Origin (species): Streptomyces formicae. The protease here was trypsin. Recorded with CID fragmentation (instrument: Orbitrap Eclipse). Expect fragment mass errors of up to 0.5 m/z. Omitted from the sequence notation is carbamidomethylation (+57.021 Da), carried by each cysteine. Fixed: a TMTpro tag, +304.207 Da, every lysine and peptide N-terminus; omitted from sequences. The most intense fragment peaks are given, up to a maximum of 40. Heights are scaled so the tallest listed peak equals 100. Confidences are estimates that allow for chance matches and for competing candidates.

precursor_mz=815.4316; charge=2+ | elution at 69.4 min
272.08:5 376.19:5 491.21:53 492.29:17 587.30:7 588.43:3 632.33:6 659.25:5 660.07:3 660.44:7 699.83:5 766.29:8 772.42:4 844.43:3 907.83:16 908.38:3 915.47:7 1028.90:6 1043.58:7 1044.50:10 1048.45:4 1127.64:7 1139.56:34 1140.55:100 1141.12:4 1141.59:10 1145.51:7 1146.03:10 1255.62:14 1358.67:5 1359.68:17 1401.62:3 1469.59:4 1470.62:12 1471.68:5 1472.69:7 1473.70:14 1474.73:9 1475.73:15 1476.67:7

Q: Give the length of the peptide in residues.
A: Its length is 12 residues.

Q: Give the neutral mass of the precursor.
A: 1628.849 Da, found by subtracting 1.00728 from the m/z and multiplying the difference by 2.

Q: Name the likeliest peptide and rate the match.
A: ADPALAAEWEPR
Est. probability: 99%

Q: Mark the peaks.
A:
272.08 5 y2
376.19 5 b1
491.21 53 b2
492.29 17 b2 M+1
587.30 7 y4
588.43 3 ?
632.33 6 ?
659.25 5 b4
660.07 3 b4 M+1
660.44 7 ?
699.83 5 ?
766.29 8 ?
772.42 4 b5
844.43 3 ?
907.83 16 ?
908.38 3 ?
915.47 7 ?
1028.90 6 ?
1043.58 7 b8
1044.50 10 ?
1048.45 4 ?
1127.64 7 ?
1139.56 34 y10
1140.55 100 ?
1141.12 4 ?
1141.59 10 ?
1145.51 7 ?
1146.03 10 ?
1255.62 14 ?
1358.67 5 b10
1359.68 17 ?
1401.62 3 ?
1469.59 4 ?
1470.62 12 ?
1471.68 5 ?
1472.69 7 ?
1473.70 14 ?
1474.73 9 ?
1475.73 15 ?
1476.67 7 ?